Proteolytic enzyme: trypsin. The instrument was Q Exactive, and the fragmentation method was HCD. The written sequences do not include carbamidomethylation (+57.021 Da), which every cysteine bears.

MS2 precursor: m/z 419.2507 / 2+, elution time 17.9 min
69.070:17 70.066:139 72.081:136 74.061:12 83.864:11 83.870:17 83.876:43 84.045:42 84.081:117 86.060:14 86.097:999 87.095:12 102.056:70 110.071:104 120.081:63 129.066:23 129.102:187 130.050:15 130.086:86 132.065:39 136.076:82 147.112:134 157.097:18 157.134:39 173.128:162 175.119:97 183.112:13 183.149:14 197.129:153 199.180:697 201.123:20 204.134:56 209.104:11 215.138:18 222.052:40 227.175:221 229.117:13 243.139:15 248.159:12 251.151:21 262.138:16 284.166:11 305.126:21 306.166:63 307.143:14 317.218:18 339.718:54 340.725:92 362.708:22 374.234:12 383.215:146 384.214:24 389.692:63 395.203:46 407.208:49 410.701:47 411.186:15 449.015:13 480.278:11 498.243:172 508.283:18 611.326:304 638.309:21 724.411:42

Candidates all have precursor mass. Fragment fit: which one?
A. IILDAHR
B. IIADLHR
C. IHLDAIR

IILDAHR, option A. Matched b and y ions per candidate: 8 for A, 6 for B and 4 for C.

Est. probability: 90%
Explained peaks: {"L/I immonium": 86.097, "H immonium": 110.071, "y(1)": 175.119, "a(2)": 199.180, "LD-CO internal": 201.123, "AH internal": 209.104, "b(2)": 227.175, "LD internal": 229.117, "y(5)^2": 306.166, "y(6)^2": 362.708, "y(3)": 383.215, "y(4)": 498.243, "y(5)": 611.326, "y(6)": 724.411}